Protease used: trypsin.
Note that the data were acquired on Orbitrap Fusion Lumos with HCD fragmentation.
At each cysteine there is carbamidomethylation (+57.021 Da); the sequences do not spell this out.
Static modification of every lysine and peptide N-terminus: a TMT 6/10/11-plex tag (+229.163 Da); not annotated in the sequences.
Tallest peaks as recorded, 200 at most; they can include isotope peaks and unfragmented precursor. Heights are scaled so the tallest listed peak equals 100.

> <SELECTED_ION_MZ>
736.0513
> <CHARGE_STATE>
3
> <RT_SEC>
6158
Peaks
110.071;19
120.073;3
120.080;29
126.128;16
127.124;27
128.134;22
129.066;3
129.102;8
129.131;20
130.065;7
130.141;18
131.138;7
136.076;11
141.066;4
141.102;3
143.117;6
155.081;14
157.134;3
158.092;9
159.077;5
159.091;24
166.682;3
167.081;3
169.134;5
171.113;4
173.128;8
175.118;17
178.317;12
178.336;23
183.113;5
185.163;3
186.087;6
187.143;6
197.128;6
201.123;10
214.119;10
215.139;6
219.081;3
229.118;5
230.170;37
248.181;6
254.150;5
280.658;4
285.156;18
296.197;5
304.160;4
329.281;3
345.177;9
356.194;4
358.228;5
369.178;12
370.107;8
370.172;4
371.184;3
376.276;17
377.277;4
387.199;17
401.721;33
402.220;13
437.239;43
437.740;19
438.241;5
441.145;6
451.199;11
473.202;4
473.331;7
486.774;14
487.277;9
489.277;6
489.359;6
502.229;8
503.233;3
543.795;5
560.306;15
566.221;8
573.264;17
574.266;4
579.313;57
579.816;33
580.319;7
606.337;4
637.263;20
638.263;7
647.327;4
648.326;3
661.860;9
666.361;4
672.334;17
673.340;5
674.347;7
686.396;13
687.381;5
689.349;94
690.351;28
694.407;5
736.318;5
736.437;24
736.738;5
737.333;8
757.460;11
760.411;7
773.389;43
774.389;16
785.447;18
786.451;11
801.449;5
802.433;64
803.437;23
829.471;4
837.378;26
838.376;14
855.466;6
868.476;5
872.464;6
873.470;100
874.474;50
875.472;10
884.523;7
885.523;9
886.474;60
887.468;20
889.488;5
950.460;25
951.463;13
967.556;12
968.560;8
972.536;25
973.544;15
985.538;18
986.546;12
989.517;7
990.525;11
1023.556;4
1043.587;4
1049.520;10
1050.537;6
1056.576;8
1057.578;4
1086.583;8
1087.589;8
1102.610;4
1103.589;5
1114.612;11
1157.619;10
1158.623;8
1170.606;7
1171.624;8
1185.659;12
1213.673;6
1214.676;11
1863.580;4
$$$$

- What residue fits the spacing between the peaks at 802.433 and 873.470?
  The residue mass of alanine (A) is 71.037, which matches the gap of 71.037.

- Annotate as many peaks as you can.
  175.12	y1
304.16	y2
451.20	y3
566.22	y4
637.26	y5
837.38	y7
950.46	y8
1049.52	y9
358.23	b1
560.31	b3
689.35	b4
802.43	b5
873.47	b6
972.54	b7
1086.58	b8
1157.62	b9
158.09	y1-NH3
387.20	y3-CH4SO
502.23	y4-CH4SO
573.26	y5-CH4SO
672.33	y6-CH4SO
1170.61	y11-CH4SO
855.47	b6-H2O
285.16	internal AVN
356.19	internal AVNA
230.17	whole tag
126.13	tag reporter
127.12	tag reporter
128.13	tag reporter
129.13	tag reporter
130.14	tag reporter
131.14	tag reporter
503.23	y4-CH4SO M+1
574.27	y5-CH4SO M+1
638.26	y5 M+1
673.34	y6-CH4SO M+1
690.35	b4 M+1
803.44	b5 M+1
838.38	y7 M+1
874.47	b6 M+1
875.47	b6 M+2
951.46	y8 M+1
973.54	b7 M+1
1087.59	b8 M+1
1158.62	b9 M+1

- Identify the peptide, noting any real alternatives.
  QMAEIAVNAVLTVADM(ox)ER
Confidence in the match: firm